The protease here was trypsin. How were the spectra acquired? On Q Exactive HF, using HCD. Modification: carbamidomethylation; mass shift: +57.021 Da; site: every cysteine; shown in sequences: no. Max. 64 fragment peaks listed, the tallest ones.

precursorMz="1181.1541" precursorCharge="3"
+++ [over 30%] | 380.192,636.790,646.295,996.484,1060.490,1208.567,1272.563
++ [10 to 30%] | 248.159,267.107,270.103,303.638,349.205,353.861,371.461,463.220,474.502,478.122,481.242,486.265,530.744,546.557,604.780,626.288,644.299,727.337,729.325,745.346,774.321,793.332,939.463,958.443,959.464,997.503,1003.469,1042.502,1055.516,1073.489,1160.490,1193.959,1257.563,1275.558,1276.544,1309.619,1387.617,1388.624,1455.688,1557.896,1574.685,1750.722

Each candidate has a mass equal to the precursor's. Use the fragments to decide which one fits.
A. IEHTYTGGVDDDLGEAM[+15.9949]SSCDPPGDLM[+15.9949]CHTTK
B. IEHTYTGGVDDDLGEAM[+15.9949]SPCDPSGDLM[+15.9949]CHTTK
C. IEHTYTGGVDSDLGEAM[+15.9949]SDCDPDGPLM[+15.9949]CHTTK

IEHTYTGGVDSDLGEAM[+15.9949]SDCDPDGPLM[+15.9949]CHTTK (C). Matched b and y fragment ions: 14 for A, 10 for B and 20 for C.

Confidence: 0.99
Ions assigned: 248.159 (y2); 349.205 (y3); 486.265 (y4); 646.295 (y5); 793.332 (y6); 1003.469 (y8); 1060.490 (y9); 530.744 (y9(2+)); 1272.563 (y11); 636.790 (y11(2+)); 1387.617 (y12); 774.321 (y13(2+)); 380.192 (b3); 481.242 (b4); 644.299 (b5); 745.346 (b6); 1073.489 (b10); 1275.558 (b12); 1388.624 (b13); 1574.685 (b15); 939.463 (y8-CH4SO); 996.484 (y9-CH4SO); 1042.502 (y9-H2O); 1208.567 (y11-CH4SO); 626.288 (b5-H2O); 727.337 (b6-H2O); 1257.563 (b12-H2O); 267.107 (EH internal); 478.122 (SDCD internal)